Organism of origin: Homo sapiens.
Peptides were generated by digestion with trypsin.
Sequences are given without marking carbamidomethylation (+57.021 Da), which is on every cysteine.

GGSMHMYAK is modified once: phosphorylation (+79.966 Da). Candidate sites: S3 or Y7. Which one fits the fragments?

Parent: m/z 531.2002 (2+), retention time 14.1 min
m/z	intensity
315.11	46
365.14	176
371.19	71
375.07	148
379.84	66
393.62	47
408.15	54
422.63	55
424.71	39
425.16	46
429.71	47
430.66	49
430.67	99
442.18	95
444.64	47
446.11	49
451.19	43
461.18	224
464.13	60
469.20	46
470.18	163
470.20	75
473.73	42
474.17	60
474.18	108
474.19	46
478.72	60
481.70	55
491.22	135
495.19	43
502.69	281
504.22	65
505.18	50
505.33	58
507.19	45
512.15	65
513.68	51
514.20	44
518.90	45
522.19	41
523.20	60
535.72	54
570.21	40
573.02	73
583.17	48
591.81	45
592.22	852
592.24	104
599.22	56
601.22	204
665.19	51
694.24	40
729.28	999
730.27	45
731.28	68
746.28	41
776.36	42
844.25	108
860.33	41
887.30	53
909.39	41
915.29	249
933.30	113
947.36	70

The modification is on Y7: GGSMHMY(+79.97)AK. The observation of y_3 at 461.18, y_4 at 592.22 and y_5 at 729.28 is consistent with Y7 and inconsistent with S3.

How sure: 0.99
Assigned peaks: {"729.28": "y_5", "592.22": "y_4", "502.69": "y_8^2", "915.29": "b_8", "461.18": "y_3", "601.22": "b_6", "365.14": "y_5^2", "470.18": "b_5", "375.07": "int. MY(+79.97)", "474.18": "y_7^2", "844.25": "b_7", "430.67": "y_6^2", "442.18": "a_5", "947.36": "y_7", "422.63": "b_7^2", "887.30": "a_8", "583.17": "int. HMY(+79.97)A", "315.11": "b_4-H2O", "522.19": "parent-H2O^2", "860.33": "y_6"}